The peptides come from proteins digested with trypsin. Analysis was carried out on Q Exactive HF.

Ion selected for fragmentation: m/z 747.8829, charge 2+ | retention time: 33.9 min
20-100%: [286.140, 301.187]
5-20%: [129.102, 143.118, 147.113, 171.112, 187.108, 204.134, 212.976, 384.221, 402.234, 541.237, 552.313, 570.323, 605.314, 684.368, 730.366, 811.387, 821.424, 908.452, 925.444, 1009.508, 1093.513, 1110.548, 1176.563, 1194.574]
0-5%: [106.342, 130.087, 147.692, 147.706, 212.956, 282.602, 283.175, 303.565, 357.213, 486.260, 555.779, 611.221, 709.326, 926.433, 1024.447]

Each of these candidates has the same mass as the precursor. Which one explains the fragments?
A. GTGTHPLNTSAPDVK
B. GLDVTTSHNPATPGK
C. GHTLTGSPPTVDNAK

B, i.e. GLDVTTSHNPATPGK. Matched b and y ions by option: 1 for A, 19 for B and 1 for C.

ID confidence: confident, 99%
Peaks accounted for: y1 147.11 | y2 204.13 | y3 301.19 | y4 402.23 | y6 570.32 | y7 684.37 | y8 821.42 | y9 908.45 | y10 1009.51 | y11 1110.55 | y11++ 555.78 | y12++ 605.31 | b2 171.11 | b3 286.14 | b5 486.26 | b8 811.39 | b9 925.44 | b11 1093.51 | b12 1194.57 | y1-H2O 129.10 | y1-NH3 130.09 | y2-NH3 187.11 | y3-H2O 283.18 | y4-H2O 384.22 | y6-H2O 552.31 | b12-H2O 1176.56 | a2 143.12